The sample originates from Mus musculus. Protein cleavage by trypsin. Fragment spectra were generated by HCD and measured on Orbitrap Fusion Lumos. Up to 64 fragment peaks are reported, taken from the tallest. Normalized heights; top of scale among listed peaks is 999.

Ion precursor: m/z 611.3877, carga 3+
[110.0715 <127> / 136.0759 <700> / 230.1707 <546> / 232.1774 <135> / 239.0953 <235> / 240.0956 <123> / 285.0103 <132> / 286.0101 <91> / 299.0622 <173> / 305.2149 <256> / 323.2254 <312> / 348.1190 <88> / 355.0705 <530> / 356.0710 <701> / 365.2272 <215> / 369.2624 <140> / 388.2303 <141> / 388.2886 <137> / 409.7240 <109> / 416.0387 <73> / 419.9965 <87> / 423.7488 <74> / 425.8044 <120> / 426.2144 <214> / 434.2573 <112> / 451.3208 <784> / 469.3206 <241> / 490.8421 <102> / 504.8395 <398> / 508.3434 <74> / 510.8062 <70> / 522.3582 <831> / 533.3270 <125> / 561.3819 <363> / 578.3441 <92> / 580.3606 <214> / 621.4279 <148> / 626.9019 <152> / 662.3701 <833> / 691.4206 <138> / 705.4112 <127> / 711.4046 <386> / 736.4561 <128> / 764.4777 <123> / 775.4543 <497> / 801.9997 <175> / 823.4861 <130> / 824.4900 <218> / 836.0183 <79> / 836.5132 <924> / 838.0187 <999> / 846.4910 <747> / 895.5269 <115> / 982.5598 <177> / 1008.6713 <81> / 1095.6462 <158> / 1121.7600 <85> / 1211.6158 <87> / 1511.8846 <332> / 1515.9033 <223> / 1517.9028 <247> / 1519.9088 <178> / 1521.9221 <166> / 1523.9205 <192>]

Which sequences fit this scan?
[+304.2071]-K[+304.2071]LSAIMEK[+304.2071] - 99%

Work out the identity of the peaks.
| m/z | ion |
|---|---|
| 305.21 | tag ion |
| 369.26 | b1^2 |
| 425.80 | b2^2 |
| 451.32 | y1 |
| 469.32 | b3^2 |
| 504.84 | b4^2 |
| 561.38 | b5^2 |
| 580.36 | y2 |
| 626.90 | b6^2 |
| 691.42 | b7^2 |
| 711.40 | y3 |
| 824.49 | y4 |
| 895.53 | y5 |
| 982.56 | y6 |
| 1008.67 | b4 |
| 1095.65 | y7 |
| 1121.76 | b5 |

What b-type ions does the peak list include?
b1, b2, b3, b4, b5, b6 and b7.